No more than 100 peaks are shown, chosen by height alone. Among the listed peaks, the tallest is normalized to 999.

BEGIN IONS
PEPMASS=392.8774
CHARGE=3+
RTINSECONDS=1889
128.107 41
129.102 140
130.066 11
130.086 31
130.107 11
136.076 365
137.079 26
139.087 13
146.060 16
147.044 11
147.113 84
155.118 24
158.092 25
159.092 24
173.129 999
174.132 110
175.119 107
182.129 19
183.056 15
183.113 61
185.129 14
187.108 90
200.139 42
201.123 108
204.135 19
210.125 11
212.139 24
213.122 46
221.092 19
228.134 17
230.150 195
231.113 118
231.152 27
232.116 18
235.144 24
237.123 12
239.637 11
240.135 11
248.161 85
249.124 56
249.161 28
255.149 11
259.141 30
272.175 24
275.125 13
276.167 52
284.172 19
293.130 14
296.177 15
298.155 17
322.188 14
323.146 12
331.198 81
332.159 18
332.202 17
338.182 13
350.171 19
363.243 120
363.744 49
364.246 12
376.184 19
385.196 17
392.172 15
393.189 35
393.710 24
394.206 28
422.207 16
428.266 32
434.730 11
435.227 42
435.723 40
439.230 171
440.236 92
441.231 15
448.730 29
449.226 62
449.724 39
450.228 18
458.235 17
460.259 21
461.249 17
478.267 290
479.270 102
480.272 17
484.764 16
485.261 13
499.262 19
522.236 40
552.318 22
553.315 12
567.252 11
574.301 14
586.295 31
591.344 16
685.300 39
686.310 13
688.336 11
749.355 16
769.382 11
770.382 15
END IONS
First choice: KWIYSTNHK, 90%
PTMs: none; Monoisotopic mass: 1175.6087 Da; Precursor mass error: +1.4 ppm; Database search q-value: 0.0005
Labelled peaks: 147.113 = y1, 284.172 = y2, 499.262 = y4, 586.295 = y5, 749.355 = y6, 158.092 = b2 2+, 428.266 = b3, 129.102 = y1-H2O, 130.086 = y1-NH3, 298.155 = b2-NH3, 574.301 = b4-NH3, 136.076 = Y immonium, 159.092 = W immonium, 130.107 = y1-H2O 13C, 137.079 = Y immonium 13C

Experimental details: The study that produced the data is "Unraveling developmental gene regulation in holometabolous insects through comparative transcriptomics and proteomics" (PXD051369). Taxon: Bombyx mori. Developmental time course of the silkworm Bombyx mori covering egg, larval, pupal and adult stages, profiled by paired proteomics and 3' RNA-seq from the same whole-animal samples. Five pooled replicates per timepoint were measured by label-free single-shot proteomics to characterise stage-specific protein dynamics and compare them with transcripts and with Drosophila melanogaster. Experimental condition: material: whole animal; time: egg, freshly laid (white); stage: egg. Protease for the digest: trypsin. For these measurements the instrument was Orbitrap Exploris 480 and fragmentation was done by HCD.